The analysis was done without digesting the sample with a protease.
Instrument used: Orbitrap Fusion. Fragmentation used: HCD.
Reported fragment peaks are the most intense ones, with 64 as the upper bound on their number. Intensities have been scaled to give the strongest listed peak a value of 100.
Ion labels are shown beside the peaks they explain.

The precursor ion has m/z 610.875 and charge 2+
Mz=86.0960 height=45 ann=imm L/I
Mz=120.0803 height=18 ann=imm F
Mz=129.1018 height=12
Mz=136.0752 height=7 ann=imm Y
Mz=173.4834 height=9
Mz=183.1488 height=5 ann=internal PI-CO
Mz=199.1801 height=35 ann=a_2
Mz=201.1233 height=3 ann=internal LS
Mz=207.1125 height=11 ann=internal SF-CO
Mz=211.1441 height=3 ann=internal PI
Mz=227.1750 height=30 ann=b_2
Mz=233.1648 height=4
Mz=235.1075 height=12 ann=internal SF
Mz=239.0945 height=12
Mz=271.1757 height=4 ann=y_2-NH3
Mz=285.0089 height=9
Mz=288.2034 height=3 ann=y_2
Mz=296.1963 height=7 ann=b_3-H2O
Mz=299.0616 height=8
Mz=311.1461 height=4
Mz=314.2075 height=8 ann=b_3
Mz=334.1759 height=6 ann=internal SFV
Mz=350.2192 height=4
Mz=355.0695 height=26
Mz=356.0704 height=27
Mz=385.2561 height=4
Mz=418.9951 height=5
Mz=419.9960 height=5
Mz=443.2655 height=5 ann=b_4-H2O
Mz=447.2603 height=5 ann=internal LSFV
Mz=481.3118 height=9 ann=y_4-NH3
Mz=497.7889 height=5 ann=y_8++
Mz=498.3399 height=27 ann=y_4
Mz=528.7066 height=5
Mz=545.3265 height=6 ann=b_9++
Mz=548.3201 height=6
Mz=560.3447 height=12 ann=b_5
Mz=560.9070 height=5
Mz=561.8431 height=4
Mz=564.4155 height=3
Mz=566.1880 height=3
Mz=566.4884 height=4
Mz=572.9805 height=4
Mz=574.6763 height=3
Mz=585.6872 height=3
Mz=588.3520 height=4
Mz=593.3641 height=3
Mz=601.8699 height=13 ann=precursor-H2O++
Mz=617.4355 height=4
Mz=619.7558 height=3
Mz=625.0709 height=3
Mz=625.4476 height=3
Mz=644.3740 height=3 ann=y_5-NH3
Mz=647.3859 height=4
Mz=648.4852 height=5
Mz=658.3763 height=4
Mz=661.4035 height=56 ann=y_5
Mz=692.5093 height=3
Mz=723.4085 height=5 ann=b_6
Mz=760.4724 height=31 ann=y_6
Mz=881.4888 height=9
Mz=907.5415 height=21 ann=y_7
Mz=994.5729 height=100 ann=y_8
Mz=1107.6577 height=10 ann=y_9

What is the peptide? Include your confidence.
ILSFVYPIRL
Reliability: 99%

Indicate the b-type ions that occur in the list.
b2, b3, b5, b6 and b9.

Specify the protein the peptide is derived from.
Long-chain fatty acid transport protein 4 (SLC27A4, Q6P1M0), residues 409 to 418.

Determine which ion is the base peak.
The m/z 994.5729 peak is y_8, meaning the last 8 residues (SFVYPIRL), charge 1+.

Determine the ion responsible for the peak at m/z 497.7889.
You are looking at y_8++ at m/z 497.7889, which corresponds to the last 8 residues (SFVYPIRL), charge 2+.